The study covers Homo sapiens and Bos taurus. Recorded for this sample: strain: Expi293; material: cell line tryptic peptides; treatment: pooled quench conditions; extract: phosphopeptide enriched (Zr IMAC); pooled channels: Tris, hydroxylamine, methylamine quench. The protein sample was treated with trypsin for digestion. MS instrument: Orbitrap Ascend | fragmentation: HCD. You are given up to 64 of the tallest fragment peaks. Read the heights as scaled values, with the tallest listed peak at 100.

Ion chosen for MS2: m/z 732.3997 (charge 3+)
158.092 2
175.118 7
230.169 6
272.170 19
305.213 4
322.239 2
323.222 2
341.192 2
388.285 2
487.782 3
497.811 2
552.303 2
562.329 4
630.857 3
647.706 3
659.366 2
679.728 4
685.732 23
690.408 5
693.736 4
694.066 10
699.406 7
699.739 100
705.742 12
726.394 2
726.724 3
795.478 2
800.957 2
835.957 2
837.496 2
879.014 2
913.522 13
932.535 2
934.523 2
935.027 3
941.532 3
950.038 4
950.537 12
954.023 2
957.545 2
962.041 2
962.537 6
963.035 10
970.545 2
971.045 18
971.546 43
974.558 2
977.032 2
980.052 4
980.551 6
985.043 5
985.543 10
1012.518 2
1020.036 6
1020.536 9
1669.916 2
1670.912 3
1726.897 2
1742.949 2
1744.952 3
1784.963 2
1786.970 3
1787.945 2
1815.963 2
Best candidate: (+304.21)-GAK(+304.21)EEHGGLIRS(+79.97)PR
Estimated probability: 99%
Also possible: none close
Modifications: a TMTpro tag on the N-terminus, a TMTpro tag on K3 and phosphorylation on S12
Calculated mass: 2194.1869 Da
Error: -4.4 ppm
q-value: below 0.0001
Precursor neutral mass: 2194.177 Da
Peak identities: y1-NH3+ (158.092), y1+ (175.118), y2+ (272.170), tag ion (305.213), y3-H3PO4+ (341.192), y9-H3PO4++ (487.782), b4++ (497.811), y10-H3PO4++ (552.303), b5++ (562.329), b6++ (630.857), b7++ (659.366), parent-H3PO4+++ (699.739), parent-H2O+++ (726.394), parent-NH3+++ (726.724), b10++ (800.957), y8-H3PO4+ (837.496), b11++ (879.014), b12-H3PO4++ (913.522), b13-H3PO4++ (962.041), y9-H3PO4+ (974.558), y13-H2O+ (1815.963)